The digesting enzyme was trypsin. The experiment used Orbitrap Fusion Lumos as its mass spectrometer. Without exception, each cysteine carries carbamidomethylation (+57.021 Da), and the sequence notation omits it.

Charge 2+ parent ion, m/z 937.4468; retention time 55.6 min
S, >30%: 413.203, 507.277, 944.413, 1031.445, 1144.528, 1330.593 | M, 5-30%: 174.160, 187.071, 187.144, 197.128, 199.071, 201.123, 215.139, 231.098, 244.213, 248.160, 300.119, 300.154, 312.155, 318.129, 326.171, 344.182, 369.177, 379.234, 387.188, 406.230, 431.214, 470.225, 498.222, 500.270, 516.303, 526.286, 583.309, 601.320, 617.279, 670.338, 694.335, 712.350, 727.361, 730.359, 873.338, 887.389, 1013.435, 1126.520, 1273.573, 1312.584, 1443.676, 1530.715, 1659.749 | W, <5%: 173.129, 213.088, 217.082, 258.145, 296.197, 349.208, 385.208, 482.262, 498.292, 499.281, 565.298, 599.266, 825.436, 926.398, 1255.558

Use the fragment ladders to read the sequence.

From precursor m/z 937.4468 and charge 2+, the neutral mass comes to 1872.879 Da.

y ladder (C-terminus first), start = water + proton (19.018):
y2 248.160: +229.142 = tentatively K + T, order unknown
y3 349.208: +101.048 = T
y4 406.230: +57.022 = G
y5 507.277: +101.047 = T
y6 670.338: +163.061 = Y
y7 727.361: +57.023 = G
y8 887.389: +160.028 = C(+57.02)
y9 944.413: +57.024 = G
y10 1031.445: +87.032 = S
y11 1144.528: +113.083 = L/I
y12 1273.573: +129.045 = E
y13 1330.593: +57.020 = G
y14 1443.676: +113.083 = L/I
y15 1530.715: +87.039 = S
y16 1659.749: +129.034 = E
Gap from the last y ion to MH+: 214.14 = tentatively L/I + T, order unknown

b ions: N-terminus first, starting mass one proton (1.007):
b2 215.139: +214.132 = tentatively L/I + T, order unknown
b3 344.182: +129.043 = E
b4 431.214: +87.032 = S
b6 601.320: +170.106 = tentatively A + V, or G + L/I, order unknown
b7 730.359: +129.039 = E

That gives <gap 214.132>ESLGELSGCGYTGT<gap 229.142>; these steps do not settle the rest. Leu and Ile weigh the same, so both are written L.

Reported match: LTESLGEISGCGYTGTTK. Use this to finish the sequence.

Gap 214.132 -> LT (214.132)
Gap 229.142 -> TK (229.143)
The whole peptide comes to 1872.878 Da, against 1872.879 measured.

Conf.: 0.99
Identified fragments:
* 248.160 = y2 +TK
* 349.208 = y3 +T
* 406.230 = y4 +G
* 507.277 = y5 +T
* 670.338 = y6 +Y
* 727.361 = y7 +G
* 887.389 = y8 +C
* 944.413 = y9 +G
* 1031.445 = y10 +S
* 1144.528 = y11 +I
* 1273.573 = y12 +E
* 1330.593 = y13 +G
* 1443.676 = y14 +L
* 1530.715 = y15 +S
* 1659.749 = y16 +E
* 215.139 = b2 +LT
* 344.182 = b3 +E
* 431.214 = b4 +S
* 601.320 = b6 +LG
* 730.359 = b7 +E
* 926.398 = y9-H2O
* 1013.435 = y10-H2O
* 1126.520 = y11-H2O
* 1255.558 = y12-H2O
* 1312.584 = y13-H2O
* 197.128 = b2-H2O
* 326.171 = b3-H2O
* 413.203 = b4-H2O
* 526.286 = b5-H2O
* 583.309 = b6-H2O
* 712.350 = b7-H2O
* 825.436 = b8-H2O
* 187.144 = a2
* 173.129 = int(SL-CO)
* 187.071 = int(GE)
* 199.071 = int(ES-H2O)
* 201.123 = int(SL)
* 213.088 = int(TE-H2O)
* 217.082 = int(ES)
* 231.098 = int(TE)
* 258.145 = int(SLG)
* 300.119 = int(TES-H2O)
* 300.154 = int(LGE)
* 318.129 = int(TES)
* 387.188 = int(ESLG)